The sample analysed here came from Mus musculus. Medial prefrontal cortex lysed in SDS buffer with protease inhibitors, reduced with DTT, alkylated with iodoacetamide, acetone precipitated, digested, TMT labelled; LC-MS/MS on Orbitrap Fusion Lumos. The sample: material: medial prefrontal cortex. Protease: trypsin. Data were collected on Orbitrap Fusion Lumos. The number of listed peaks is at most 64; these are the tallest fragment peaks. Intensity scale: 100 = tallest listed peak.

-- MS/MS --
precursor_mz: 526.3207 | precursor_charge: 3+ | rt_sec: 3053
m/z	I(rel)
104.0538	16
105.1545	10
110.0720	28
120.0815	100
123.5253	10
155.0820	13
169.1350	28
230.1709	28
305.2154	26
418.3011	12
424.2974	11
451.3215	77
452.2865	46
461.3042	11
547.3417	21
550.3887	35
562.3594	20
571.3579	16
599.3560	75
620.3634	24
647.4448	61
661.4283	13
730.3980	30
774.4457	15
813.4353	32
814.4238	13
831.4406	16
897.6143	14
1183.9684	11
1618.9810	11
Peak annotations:
ion	m/z
y(1) +K[TMTpro]	451.32
y(2) +V	550.39
y(3) +P	647.44
b(1) +[TMTpro]-F	452.29
b(2) +F	599.36
b(3) +M	730.40
b(4) +T	831.44
b(4)-18	813.44
a(1)	424.30
a(2)	571.36
M immonium	104.05
F immonium	120.08
tag ion	305.22
Sequences that fit:
  [TMTpro]-FFMTVPVK[TMTpro] 99%
Elemental formula: C64[13C]14H123N11[15N]4O16S | Monoisotopic mass: 1575.9344 Da | Precursor error: +3.7 ppm | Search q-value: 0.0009 | Protein match: Inactive dipeptidyl peptidase 10 (Dpp10, Q6NXK7) | Protein positions: 385-392 | Organism: Mus musculus | Residues whose order the peaks leave open: none